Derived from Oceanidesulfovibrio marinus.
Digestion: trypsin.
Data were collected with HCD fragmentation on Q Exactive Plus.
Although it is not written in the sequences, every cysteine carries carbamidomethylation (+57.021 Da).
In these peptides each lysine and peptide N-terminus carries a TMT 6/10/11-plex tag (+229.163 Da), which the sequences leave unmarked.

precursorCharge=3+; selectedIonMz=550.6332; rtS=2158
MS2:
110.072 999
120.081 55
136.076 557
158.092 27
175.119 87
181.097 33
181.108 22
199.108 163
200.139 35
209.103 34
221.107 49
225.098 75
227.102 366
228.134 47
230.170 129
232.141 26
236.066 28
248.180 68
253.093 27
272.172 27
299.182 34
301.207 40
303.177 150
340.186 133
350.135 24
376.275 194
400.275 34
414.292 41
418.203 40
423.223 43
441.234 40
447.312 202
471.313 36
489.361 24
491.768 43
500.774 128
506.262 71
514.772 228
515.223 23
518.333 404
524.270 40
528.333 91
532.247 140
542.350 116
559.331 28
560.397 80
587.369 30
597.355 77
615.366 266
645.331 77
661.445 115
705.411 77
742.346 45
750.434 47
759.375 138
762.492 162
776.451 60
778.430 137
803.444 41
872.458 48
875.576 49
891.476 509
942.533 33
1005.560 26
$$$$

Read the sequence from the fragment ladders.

The precursor has m/z 550.6332 and charge 3+, which gives a neutral mass of 1648.878 Da.

From a start of water plus a proton (19.018), the y ions read from the C-terminal end:
y1 175.119: +156.101 = R
y2 232.141: +57.022 = G
y3 303.177: +71.036 = A
y4 418.203: +115.026 = D
y5 532.247: +114.044 = N
y6 645.331: +113.084 = L/I
y7 759.375: +114.044 = N
y8 872.458: +113.083 = L/I
Delta (MH+ - last y): 777.43 = a gap, left open

Here is the b series, read from the N-terminus and starting from a proton (1.007):
b1 301.207: +300.200 = A with the terminal +229.16
b2 414.292: +113.085 = L/I
b3 528.333: +114.041 = N
b4 615.366: +87.033 = S
b5 778.430: +163.064 = Y
b7 1005.560: +227.130 = possibly A + R, or L/I + N, or Q + V (order not shown)

We match the spectrum to AINSYLNINDAGR, calculated mass 1648.874 Da. Caveat: nothing in these steps tells L from I.

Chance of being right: 0.99
Fragment ions:
136.076,immonium Y
615.366,b_4
303.177,y_3
532.247,y_5
759.375,y_7
778.430,b_5
230.170,intact tag
528.333,b_3
175.119,y_1
645.331,y_6
597.355,b_4-18
872.458,y_8
750.434,a_5
742.346,y_7-17
414.292,b_2
301.207,b_1
418.203,y_4
587.369,a_4
158.092,y_1-17
1005.560,b_7
232.141,y_2
515.223,y_5-17